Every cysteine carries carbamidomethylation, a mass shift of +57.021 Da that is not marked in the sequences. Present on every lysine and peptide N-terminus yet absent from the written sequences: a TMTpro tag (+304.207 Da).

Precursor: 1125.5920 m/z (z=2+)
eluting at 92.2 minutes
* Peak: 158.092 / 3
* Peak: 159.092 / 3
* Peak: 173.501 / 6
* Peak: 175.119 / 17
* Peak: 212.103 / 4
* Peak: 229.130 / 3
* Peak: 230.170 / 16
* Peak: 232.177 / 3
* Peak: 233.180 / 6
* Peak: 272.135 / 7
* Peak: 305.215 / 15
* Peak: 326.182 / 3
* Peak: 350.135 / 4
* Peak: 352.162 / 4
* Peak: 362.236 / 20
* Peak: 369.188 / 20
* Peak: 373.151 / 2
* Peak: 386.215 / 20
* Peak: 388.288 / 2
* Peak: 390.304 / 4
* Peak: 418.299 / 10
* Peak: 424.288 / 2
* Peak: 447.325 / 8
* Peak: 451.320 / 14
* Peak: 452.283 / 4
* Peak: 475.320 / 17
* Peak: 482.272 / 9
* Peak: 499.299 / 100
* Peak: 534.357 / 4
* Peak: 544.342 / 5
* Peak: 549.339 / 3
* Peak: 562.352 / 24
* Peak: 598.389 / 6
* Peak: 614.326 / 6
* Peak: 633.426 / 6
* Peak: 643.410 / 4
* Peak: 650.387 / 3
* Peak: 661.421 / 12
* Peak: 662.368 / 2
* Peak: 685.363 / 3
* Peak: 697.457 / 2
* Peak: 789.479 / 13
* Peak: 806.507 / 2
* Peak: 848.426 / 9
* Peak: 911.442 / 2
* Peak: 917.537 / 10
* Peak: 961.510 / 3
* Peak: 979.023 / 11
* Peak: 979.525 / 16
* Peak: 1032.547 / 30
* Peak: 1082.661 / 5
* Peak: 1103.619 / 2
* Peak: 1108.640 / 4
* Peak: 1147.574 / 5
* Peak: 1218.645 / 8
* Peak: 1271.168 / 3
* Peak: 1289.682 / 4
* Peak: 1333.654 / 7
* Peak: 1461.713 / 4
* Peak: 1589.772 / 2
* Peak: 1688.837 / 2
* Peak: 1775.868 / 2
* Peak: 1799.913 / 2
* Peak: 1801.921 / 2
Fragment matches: y1 = 175.119; y3 = 386.215; y4 = 499.299; y5 = 614.326; y6 = 685.363; y7 = 848.426; y8 = 961.510; y9 = 1032.547; y10 = 1147.574; y11 = 1333.654; y12 = 1461.713; y13 = 1589.772; y14 = 1688.837; y15 = 1775.868; b1 = 362.236; b2 = 475.320; b3 = 562.352; b4 = 661.421; b5 = 789.479; b6 = 917.537; b7 = 1103.619; b8 = 1218.645; b9 = 1289.682; y1-NH3 = 158.092; y2-NH3 = 272.135; y3-NH3 = 369.188; y4-NH3 = 482.272; b3-H2O = 544.342; b4-H2O = 643.410; a2 = 447.325; a3 = 534.357; a4 = 633.426; int. PN = 212.103; int. YAD = 350.135; int. WDA = 373.151; immonium W = 159.092; whole tag = 305.215
Leading candidate: GLSVQQWDAIYADLPNR
Confidence in the match: very strong
Competing matches: -
Formula: C95[13C]7H157N25[15N]2O30 | Calculated mass: 2249.1765 Da | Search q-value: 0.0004 | Protein: Phosphoacetylglucosamine mutase (Pgm3, A6I1U8) | Location: 434-450 | Observed mass: 2249.169 Da | Stretches of unproven order: P15-N16

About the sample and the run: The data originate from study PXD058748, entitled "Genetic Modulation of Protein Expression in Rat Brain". In terms of species, the sample is from Rattus norvegicus. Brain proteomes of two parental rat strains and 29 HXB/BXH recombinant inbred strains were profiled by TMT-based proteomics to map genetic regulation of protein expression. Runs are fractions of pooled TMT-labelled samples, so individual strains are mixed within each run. Conditions of this sample: material: whole brain. Proteins were proteolysed with trypsin. MS2 spectra: HCD, acquired on Orbitrap Fusion.